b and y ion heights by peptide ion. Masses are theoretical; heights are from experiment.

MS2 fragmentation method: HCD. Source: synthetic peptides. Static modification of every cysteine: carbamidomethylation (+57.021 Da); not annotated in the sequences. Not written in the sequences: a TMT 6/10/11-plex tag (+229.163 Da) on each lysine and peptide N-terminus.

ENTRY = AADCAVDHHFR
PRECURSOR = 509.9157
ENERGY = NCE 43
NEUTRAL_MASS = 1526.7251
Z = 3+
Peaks
487.27 (100) [b3]
596.31 (58) [y4]
647.30 (56) [b4]
459.25 (50) [y3]
175.12 (36) [y1]
322.19 (35) [y2]
718.34 (29) [b5]
372.24 (28) [b2]
711.33 (23) [y5]
301.21 (21) [b1]
298.66 (16) [y4^2]
932.43 (13) [b7]
230.13 (10) [y3^2]
810.40 (8) [y6]
881.44 (5) [y7]
817.41 (4) [b6]
356.17 (3) [y5^2]
405.70 (1) [y6^2]
535.25 (1) [b8^2]

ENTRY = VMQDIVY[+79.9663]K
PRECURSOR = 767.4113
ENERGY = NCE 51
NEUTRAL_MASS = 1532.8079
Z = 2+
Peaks
329.24 (100) [b1]
703.36 (76) [b4]
460.28 (30) [b2]
376.28 (27) [y1]
588.34 (13) [b3]
619.31 (8) [y2]
816.45 (5) [b5]
718.37 (3) [y3]
831.46 (2) [y4]

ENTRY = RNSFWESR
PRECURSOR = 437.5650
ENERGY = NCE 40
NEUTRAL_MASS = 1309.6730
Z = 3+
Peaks
262.15 (100) [y2]
577.27 (62) [y4]
175.12 (59) [y1]
391.19 (41) [y3]
193.64 (20) [b1^2]
294.18 (16) [b3^2]
460.75 (12) [b5^2]
367.71 (11) [b4^2]
724.34 (11) [y5]
734.41 (10) [b4]
250.66 (9) [b2^2]
925.42 (9) [y7]
525.27 (8) [b6^2]
811.37 (8) [y6]
386.27 (6) [b1]
568.79 (5) [b7^2]
587.35 (4) [b3]
500.31 (3) [b2]
920.49 (3) [b5]
289.14 (1) [y4^2]